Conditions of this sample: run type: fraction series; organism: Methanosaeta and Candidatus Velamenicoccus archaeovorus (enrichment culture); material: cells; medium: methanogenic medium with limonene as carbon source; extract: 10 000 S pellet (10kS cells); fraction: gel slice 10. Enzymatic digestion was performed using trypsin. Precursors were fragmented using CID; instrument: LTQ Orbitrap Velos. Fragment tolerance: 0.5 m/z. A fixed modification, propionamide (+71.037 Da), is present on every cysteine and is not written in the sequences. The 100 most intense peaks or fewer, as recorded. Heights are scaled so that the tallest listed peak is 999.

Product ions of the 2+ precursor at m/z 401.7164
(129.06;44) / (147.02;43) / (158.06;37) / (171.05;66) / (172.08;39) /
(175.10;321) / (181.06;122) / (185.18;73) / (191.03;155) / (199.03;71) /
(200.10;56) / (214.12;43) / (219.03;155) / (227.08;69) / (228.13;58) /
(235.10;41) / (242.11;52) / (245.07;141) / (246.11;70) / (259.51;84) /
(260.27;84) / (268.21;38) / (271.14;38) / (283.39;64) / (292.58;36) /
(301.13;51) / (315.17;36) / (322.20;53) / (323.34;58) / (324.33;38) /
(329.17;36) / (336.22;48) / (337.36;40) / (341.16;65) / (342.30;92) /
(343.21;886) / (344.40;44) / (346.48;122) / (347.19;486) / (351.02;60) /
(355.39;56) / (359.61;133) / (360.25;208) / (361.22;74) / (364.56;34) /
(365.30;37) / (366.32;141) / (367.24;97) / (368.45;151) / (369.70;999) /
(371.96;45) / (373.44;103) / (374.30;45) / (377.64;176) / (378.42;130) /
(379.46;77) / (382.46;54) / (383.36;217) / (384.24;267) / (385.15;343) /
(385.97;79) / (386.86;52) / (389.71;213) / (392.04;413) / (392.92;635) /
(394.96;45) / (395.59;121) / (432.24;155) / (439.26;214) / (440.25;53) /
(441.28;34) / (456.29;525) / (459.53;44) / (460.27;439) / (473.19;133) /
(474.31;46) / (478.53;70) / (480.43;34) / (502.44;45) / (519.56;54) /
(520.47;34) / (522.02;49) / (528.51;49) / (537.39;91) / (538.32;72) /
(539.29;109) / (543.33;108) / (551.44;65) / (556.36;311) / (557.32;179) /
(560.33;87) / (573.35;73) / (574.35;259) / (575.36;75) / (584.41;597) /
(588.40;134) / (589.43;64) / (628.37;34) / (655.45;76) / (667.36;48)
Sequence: M(+15.99)AQIPAR
Assignment confidence: near certain, 99%
Modified residues: oxidation on M1
Elemental formula: C33H59N11O10S
Theoretical neutral mass: 801.4167 Da
Share of listed intensity explained: 37%
Backbone bonds with an ion: 5 of 6
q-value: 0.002
Precursor neutral mass: 801.418 Da
Annotated peaks: 175.10 y(1), 343.21 y(3), 456.29 y(4), 584.41 y(5), 655.45 y(6), 219.03 b(2), 347.19 b(3), 460.27 b(4), 628.37 b(6), 158.06 y(1)-NH3, 439.26 y(4)-NH3, 329.17 b(3)-H2O, 539.29 b(5)-H2O, 191.03 a(2), 432.24 a(4), 392.92 precursor-H2O²⁺, 440.25 y(4)-NH3 iso1